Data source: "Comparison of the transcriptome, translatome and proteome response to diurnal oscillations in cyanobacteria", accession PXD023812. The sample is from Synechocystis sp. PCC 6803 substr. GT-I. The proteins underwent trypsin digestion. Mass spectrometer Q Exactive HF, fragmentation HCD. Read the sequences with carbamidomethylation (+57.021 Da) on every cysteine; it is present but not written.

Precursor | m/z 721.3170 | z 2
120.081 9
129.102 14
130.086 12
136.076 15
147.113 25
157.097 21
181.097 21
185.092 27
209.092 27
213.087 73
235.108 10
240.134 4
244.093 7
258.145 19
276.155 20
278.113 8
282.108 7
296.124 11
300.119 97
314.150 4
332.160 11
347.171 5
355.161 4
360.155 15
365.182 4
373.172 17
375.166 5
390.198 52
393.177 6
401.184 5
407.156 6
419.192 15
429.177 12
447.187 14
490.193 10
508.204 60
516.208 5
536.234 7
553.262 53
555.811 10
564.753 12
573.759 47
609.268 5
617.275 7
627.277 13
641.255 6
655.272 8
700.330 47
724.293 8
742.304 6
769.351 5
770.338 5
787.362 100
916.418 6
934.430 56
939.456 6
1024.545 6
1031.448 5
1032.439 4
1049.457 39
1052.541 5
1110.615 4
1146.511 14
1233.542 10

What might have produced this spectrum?
(pyro)-QPSPDFSFYNEK (almost certain)

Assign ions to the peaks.
147.113 (y1 +K); 276.155 (y2 +E); 390.198 (y3 +N); 553.262 (y4 +Y); 700.330 (y5 +F); 787.362 (y6 +S); 934.430 (y7 +F); 1049.457 (y8 +D); 1146.511 (y9 +P); 573.759 (y9²⁺); 1233.542 (y10 +S); 617.275 (y10²⁺); 209.092 (b2 +(pyro)-QP); 296.124 (b3 +S); 393.177 (b4 +P); 508.204 (b5 +D); 655.272 (b6 +F); 742.304 (b7 +S); 129.102 (y1-H2O); 130.086 (y1-NH3); 258.145 (y2-H2O); 373.172 (y3-NH3); 536.234 (y4-NH3); 769.351 (y6-H2O); 770.338 (y6-NH3); 916.418 (y7-H2O); 1031.448 (y8-H2O); 1032.439 (y8-NH3); 564.753 (y9-H2O²⁺); 278.113 (b3-H2O); 375.166 (b4-H2O); 490.193 (b5-H2O); 724.293 (b7-H2O); 181.097 (a2); 365.182 (a4); 627.277 (a6); 157.097 (int PS-CO); 185.092 (int PS); 213.087 (int PD); 235.108 (int FS); 244.093 (int NE); 282.108 (int SPD-H2O); 300.119 (int SPD); 360.155 (int PDF); 407.156 (int YNE); 447.187 (int SPDF); 120.081 (immonium F); 136.076 (immonium Y)

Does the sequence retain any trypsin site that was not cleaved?
Zero.

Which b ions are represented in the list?
b2, b3, b4, b5, b6 and b7.

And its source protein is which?
Glucose-1-phosphate adenylyltransferase (glgC, P52415), residues 285 to 296.